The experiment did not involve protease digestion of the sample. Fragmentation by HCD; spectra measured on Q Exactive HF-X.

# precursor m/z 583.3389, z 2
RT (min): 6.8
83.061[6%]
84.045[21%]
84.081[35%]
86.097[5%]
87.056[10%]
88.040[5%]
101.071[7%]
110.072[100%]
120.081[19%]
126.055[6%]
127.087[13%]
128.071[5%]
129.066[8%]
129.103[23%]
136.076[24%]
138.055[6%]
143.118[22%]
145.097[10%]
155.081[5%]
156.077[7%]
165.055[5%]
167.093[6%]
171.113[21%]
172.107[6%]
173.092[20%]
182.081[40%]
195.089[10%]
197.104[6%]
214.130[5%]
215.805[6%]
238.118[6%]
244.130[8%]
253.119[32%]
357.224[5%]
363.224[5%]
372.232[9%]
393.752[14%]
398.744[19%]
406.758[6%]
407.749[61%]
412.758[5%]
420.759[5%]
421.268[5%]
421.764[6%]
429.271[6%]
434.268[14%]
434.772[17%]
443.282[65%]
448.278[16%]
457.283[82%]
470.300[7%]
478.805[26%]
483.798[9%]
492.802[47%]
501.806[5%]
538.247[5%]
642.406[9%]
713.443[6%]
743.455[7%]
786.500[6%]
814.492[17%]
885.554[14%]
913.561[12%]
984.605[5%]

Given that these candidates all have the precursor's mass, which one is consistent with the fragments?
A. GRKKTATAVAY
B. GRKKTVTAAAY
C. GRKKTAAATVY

Candidate A: GRKKTATAVAY. A count of matched b and y ions gives 12 for A, 8 for B and 7 for C.

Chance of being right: 0.99
Marked peaks: 457.28 is b9^2, 407.75 is b8^2, 492.80 is b10^2, 182.08 is y1, 84.08 is imm. K-NH3, 253.12 is y2, 136.08 is imm. Y, 398.74 is b8-H2O^2, 814.49 is b8, 448.28 is b9-H2O^2, 913.56 is b9, 483.80 is b10-H2O^2, 642.41 is b6, 372.23 is b7^2, 244.13 is int ATA, 743.46 is b7, 786.50 is a8, 197.10 is b2-NH3, 984.61 is b10, 214.13 is b2, 363.22 is b7-H2O^2